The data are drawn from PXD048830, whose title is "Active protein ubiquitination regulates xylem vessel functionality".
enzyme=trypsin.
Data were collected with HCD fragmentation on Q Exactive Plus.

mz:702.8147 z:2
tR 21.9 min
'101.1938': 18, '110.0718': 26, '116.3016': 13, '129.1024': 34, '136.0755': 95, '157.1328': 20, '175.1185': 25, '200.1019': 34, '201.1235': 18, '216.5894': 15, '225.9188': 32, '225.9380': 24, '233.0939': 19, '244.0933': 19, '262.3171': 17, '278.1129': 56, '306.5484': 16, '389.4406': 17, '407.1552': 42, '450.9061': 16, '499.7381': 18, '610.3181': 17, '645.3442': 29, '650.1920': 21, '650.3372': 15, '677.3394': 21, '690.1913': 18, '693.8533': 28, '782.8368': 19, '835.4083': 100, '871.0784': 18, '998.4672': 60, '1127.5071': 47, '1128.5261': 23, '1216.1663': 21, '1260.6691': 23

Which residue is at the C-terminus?
Arginine, written R.

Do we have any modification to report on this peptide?
Yes - a diglycine remnant of ubiquitin on K9.

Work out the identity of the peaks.
175.1185: y1; 677.3394: y4; 835.4083: y6; 998.4672: y7; 499.7381: y7++; 1127.5071: y8; 278.1129: b2; 407.1552: b3; 244.0933: internal NE; 136.0755: imm(Y)

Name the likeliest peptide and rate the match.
{"YNEYGTEMK(gg)R": "99%"}

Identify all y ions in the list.
y1, y4, y6, y7 and y8.